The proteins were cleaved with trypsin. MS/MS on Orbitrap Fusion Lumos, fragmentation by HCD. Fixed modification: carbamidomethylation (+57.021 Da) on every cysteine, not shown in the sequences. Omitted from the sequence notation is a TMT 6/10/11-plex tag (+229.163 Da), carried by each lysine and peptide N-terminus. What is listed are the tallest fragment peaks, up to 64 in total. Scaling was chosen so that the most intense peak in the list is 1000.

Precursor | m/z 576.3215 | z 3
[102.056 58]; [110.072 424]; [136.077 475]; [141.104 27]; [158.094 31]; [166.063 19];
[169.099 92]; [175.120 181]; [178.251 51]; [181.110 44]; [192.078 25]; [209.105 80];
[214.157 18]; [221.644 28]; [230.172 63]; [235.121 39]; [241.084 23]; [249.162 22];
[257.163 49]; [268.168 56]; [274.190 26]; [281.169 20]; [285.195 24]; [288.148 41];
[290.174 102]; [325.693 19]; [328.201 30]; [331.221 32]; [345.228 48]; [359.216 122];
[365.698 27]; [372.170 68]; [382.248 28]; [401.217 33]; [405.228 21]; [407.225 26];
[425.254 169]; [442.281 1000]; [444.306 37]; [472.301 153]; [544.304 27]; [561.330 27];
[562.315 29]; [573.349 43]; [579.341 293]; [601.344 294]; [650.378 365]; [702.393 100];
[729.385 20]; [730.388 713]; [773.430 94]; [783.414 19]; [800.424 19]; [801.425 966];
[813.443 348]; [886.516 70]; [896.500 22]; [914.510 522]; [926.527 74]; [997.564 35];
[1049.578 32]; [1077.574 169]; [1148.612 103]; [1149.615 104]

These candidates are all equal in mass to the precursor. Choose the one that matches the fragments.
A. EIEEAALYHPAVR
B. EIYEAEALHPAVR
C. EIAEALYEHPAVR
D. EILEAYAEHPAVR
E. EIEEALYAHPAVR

Best fit: E
Matched b and y ions per candidate: 15 for A, 10 for B, 10 for C, 10 for D and 21 for E.

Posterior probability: 0.99
Peak annotations: 102.056 = imm E | 110.072 = imm H | 136.077 = imm Y | 141.104 = int PA-CO | 158.094 = y1-NH3 | 169.099 = int PA | 175.120 = y1 | 181.110 = int AH-CO | 209.105 = int AH | 221.644 = y4(2+) | 230.172 = whole tag | 235.121 = int HP | 257.163 = y2-NH3 | 268.168 = int PAV | 274.190 = y2 | 290.174 = y5(2+) | 325.693 = y6(2+) | 328.201 = y3-NH3 | 331.221 = a1 | 345.228 = y3 | 359.216 = b1 | 372.170 = int YAH | 405.228 = int HPAV | 407.225 = y7(2+) | 425.254 = y4-NH3 | 442.281 = y4 | 444.306 = a2 | 472.301 = b2 | 562.315 = y5-NH3 | 573.349 = a3 | 579.341 = y5 | 601.344 = b3 | 650.378 = y6 | 702.393 = a4 | 730.388 = b4 | 773.430 = a5 | 783.414 = b5-H2O | 801.425 = b5 | 813.443 = y7 | 886.516 = a6 | 896.500 = b6-H2O | 914.510 = b6 | 926.527 = y8 | 997.564 = y9 | 1049.578 = a7 | 1077.574 = b7 | 1148.612 = b8 | 1149.615 = b8+i